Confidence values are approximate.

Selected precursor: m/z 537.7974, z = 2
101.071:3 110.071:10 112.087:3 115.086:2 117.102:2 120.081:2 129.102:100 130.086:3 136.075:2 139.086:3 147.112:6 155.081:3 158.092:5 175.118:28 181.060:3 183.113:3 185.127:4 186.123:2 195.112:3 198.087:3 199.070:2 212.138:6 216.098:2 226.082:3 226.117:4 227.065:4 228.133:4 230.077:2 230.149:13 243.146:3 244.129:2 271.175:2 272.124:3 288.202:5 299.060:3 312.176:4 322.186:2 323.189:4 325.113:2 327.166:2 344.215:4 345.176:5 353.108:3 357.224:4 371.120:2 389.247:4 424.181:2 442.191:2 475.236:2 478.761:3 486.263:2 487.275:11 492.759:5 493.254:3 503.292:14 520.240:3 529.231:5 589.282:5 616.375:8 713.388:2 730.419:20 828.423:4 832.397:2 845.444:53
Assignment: TKDNINTLR (confidence 99%)
Modifications: none; Molecular formula: C44H79N15O16; Monoisotopic mass: 1073.5829 Da; Explained intensity: 49%; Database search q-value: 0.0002; Observed mass: 1073.580 Da
Assigned peaks: y7 (845.444) | y1 (175.118) | y6 (730.419) | y4 (503.292) | b2 (230.149) | y8^2 (487.275) | y5 (616.375) | b2-H2O (212.138) | b3 (345.176) | y1-NH3 (158.092) | y2 (288.202) | internal NI (228.133) | y7-NH3 (828.423) | y3 (389.247) | Imm-R-NH3 (112.087) | internal NT-H2O (198.087) | y8-NH3^2 (478.761) | y4-H2O^2 (243.146) | b4-NH3 (442.191) | y2-NH3 (271.175) | b3-H2O (327.166) | y4-NH3 (486.263) | internal DN (230.077) | internal NT (216.098) | y6-NH3 (713.388) | internal KD (244.129)

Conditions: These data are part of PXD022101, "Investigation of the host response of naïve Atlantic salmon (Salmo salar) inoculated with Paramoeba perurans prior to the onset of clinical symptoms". Sample origin: Salmo salar. Experimental condition: material: blood serum. The digest was prepared with trypsin. Acquisition: HCD on Q Exactive.